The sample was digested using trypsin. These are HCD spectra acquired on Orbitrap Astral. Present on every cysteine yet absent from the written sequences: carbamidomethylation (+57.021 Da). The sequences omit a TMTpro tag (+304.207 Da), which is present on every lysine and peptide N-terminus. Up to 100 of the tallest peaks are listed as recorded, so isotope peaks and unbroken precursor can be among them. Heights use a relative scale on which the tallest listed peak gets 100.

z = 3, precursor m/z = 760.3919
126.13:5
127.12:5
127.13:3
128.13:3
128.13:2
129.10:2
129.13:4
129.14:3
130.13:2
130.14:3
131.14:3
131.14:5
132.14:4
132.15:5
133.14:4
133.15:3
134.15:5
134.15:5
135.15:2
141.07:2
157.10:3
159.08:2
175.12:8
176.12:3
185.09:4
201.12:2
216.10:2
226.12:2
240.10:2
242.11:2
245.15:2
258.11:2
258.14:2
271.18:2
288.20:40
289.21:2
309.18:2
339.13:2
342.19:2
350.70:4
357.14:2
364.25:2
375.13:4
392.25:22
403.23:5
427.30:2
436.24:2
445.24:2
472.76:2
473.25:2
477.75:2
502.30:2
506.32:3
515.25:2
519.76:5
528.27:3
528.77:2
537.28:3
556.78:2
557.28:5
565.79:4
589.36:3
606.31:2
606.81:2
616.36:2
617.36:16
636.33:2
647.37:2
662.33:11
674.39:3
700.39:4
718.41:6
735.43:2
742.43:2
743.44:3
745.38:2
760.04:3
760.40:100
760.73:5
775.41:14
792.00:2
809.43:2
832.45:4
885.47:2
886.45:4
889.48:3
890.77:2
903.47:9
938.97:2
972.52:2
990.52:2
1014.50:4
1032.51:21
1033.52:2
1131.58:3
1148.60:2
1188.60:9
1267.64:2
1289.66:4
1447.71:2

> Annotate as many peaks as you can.
126.13: reporter ion, 127.12: reporter ion, 127.13: reporter ion, 128.13: reporter ion, 128.13: reporter ion, 129.10: int GV-CO, 129.13: reporter ion, 129.14: reporter ion, 130.13: reporter ion, 130.14: reporter ion, 131.14: reporter ion, 131.14: reporter ion, 132.14: reporter ion, 132.15: reporter ion, 133.14: reporter ion, 133.15: reporter ion, 134.15: reporter ion, 134.15: reporter ion, 135.15: reporter ion, 141.07: int GT-H2O, 157.10: int GV, 159.08: int GT, 175.12: y1, 216.10: int TN, 226.12: int PQ, 240.10: int EQ-H2O, 258.11: int EQ, 258.14: int TGV, 271.18: y2-NH3, 288.20: y2, 289.21: y2 iso1, 364.25: a1, 375.13: int CVD, 392.25: b1, 403.23: y3, 502.30: y4, 589.36: a3, 617.36: b3, 636.33: y11-H2O^2, 662.33: y5, 700.39: b4-H2O, 718.41: b4, 775.41: y6, 832.45: b5, 885.47: y7-H2O, 886.45: y7-NH3, 889.48: b6, 903.47: y7, 972.52: b7-H2O, 990.52: b7, 1014.50: y8-H2O, 1032.51: y8, 1033.52: y8 iso1, 1131.58: y9, 1148.60: b9, 1188.60: y10, 1289.66: y11, 1447.71: y13

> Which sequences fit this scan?
SPQTNGTTGVEQICVDIR, probability 0.99

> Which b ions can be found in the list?
b1, b3, b4, b5, b6, b7 and b9.

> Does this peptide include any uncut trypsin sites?
Zero missed sites.

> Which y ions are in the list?
y1, y2, y3, y4, y5, y6, y7, y8, y9, y10, y11 and y13.

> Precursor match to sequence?
From the calculated m/z, 760.3922, an error of -0.4 ppm follows.